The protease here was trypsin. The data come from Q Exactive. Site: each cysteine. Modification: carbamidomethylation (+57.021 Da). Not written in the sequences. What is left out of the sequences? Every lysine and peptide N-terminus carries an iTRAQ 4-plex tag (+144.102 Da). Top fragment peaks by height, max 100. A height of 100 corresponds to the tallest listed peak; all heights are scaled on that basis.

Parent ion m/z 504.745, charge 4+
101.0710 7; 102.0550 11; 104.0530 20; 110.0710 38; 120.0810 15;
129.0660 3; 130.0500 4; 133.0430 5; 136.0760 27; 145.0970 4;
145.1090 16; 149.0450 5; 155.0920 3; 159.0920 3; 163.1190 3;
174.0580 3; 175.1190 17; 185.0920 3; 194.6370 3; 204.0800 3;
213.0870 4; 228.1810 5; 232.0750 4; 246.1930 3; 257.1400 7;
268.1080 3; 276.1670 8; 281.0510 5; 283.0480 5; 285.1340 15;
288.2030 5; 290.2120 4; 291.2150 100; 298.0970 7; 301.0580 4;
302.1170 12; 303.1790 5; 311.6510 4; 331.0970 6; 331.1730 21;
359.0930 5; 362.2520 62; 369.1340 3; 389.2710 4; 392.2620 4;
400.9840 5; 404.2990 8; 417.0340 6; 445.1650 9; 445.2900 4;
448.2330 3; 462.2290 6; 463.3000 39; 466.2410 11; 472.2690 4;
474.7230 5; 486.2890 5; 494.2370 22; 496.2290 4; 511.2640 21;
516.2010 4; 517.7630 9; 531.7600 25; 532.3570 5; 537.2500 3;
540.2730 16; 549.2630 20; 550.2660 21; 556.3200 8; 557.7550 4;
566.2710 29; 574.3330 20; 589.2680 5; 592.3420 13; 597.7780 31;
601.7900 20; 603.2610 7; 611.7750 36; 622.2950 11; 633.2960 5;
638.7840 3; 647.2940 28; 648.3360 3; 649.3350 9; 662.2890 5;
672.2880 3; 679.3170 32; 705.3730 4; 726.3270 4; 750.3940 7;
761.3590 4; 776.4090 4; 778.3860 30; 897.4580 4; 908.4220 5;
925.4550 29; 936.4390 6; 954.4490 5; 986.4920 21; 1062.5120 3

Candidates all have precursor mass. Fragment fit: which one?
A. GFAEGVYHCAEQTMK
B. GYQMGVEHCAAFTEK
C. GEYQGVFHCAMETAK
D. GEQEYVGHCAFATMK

It's C: GEYQGVFHCAMETAK.

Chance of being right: 99%
Peak labels: 291.2150 (y1) | 362.2520 (y2) | 463.3000 (y3) | 110.0710 (H immonium) | 611.7750 (b9++) | 679.3170 (b5) | 778.3860 (b6) | 925.4550 (b7) | 647.2940 (b10++) | 136.0760 (Y immonium) | 531.7600 (b8++) | 494.2370 (b3) | 331.1730 (b2) | 574.3330 (y4-H2O) | 104.0530 (M immonium) | 145.1090 (cleaved tag) | 285.1340 (internal-FH) | 120.0810 (F immonium) | 592.3420 (y4) | 466.2410 (a3) | 102.0550 (E immonium) | 622.2950 (b4) | 445.1650 (internal-FHC) | 298.0970 (internal-HC) | 257.1400 (internal-FH-CO) | 101.0710 (Q immonium) | 603.2610 (b9-NH3++) | 750.3940 (a6) | 936.4390 (y7-H2O) | 908.4220 (b7-NH3) | 662.2890 (b5-NH3) | 303.1790 (a2) | 133.0430 (C(cam) immonium) | 954.4490 (y7) | 776.4090 (y6-H2O) | 897.4580 (a7) | 232.0750 (internal-CA) | 761.3590 (b6-NH3) | 516.2010 (internal-FHCA) | 445.2900 (y3-H2O) | 705.3730 (y5-H2O) | 537.2500 (y8-H2O++) | 369.1340 (internal-HCA) | 638.7840 (b10-NH3++) | 1062.5120 (b8) | 204.0800 (internal-CA-CO)